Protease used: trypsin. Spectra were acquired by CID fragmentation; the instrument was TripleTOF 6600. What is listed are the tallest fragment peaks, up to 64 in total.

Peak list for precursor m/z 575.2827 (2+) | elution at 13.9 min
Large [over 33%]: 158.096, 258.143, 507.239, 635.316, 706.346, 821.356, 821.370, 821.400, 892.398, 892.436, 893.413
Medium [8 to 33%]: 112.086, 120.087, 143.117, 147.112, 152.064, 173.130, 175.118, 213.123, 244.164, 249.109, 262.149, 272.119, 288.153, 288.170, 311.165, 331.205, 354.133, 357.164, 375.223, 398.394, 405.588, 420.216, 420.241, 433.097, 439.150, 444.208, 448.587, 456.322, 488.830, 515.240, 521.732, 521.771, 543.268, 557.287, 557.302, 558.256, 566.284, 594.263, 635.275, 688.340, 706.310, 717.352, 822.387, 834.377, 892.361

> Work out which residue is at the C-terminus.
Arginine, written R.

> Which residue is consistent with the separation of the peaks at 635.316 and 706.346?
The residue matching the gap of 71.030 is alanine (A), residue mass 71.037.

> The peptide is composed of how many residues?
The peptide is 12 residues long.

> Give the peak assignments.
112.086 Imm-R-NH3
175.118 y1
258.143 b3
262.149 y2
311.165 b4-H2O
420.216 y4
444.208 b5
515.240 b6
566.284 precursor-H2O++
635.316 y6
688.340 y7-H2O
706.346 y7
821.370 y8
892.398 y9

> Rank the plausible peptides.
SGLADAQSSASR
Probability correct: 99%

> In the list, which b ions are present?
b3, b5 and b6.

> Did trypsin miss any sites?
Missed cleavages: none.